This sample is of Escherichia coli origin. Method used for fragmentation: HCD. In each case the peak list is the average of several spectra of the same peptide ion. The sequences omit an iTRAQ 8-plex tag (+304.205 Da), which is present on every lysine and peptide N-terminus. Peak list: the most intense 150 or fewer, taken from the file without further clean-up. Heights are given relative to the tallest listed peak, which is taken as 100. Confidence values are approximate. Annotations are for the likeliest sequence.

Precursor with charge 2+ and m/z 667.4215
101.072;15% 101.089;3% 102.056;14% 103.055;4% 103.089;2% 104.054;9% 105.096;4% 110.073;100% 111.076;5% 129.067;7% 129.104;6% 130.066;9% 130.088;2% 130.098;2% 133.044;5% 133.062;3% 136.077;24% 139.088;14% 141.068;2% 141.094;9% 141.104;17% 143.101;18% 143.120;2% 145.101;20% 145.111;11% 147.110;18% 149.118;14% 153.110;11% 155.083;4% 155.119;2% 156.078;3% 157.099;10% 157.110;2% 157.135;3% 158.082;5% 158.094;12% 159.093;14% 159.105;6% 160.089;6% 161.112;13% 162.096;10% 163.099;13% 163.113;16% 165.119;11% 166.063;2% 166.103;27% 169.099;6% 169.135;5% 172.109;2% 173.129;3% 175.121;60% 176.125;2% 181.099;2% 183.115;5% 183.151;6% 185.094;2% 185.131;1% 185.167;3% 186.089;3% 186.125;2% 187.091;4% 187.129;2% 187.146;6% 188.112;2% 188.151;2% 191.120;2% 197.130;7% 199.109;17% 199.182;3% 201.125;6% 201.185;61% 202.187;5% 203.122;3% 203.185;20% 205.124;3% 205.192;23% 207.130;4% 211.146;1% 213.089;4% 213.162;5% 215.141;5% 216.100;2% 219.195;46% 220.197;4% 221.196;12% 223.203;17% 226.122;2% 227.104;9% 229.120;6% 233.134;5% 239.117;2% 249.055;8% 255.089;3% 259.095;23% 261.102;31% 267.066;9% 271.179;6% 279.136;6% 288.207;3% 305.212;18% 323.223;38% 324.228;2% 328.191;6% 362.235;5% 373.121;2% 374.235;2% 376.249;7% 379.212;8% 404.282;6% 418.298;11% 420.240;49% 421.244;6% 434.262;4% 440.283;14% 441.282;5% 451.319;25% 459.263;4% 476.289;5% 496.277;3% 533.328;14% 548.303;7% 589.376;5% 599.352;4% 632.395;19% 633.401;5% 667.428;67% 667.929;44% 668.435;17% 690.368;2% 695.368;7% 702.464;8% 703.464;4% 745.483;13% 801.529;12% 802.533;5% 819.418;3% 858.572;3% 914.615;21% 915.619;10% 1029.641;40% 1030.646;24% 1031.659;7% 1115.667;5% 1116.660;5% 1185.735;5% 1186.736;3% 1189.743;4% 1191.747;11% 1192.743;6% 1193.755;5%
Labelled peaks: y1 +R 175.121 | y2 +L 288.207 | y4 +ST 476.289 | y5 +I 589.376 | y6 +I 702.464 | y7 +V 801.529 | y8 +I 914.615 | b1 +D 420.240 | b2 +I 533.328 | b3 +V 632.395 | b4 +I 745.483 | b5 +I 858.572 | y1-H2O 157.110 | y1-NH3 158.094 | y2-NH3 271.179 | y4-NH3 459.263 | precursor²⁺ 667.428 | tag ion 305.212 | y1 iso1 176.125 | b1 iso1 421.244 | b3 iso1 633.401 | precursor²⁺ iso1 667.929 | precursor²⁺ iso2 668.435 | y6 iso1 703.464 | y7 iso1 802.533 | y8 iso1 915.619
Matches:
- DIVIISTLR	99%
Molecular formula: C53[13C]7H108N15[15N]O17 | Explained intensity: 26% | Backbone bonds with an ion: 7 of 8